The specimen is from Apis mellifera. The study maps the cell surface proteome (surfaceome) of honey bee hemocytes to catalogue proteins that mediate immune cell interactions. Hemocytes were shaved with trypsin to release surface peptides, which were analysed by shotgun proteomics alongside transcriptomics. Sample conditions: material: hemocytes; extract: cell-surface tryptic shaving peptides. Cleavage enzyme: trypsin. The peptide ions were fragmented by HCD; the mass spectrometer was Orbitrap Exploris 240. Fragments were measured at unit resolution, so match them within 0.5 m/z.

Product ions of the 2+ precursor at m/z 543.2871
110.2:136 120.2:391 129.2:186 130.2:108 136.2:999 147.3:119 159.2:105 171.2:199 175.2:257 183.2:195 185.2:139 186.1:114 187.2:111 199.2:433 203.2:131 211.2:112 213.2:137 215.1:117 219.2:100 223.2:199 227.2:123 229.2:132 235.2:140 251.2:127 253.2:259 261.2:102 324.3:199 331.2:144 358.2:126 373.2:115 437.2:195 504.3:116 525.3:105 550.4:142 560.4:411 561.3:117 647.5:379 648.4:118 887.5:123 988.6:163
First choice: YSFKPPYLA - 0.50
Annotation:
| m/z | ion |
|---|---|
| 203.2 | y_2 |
| 560.4 | y_5 |
| 251.2 | b_2 |
| 185.2 | y_2-H2O |
| 223.2 | a_2 |
| 120.2 | imm F |
| 561.3 | y_5+i |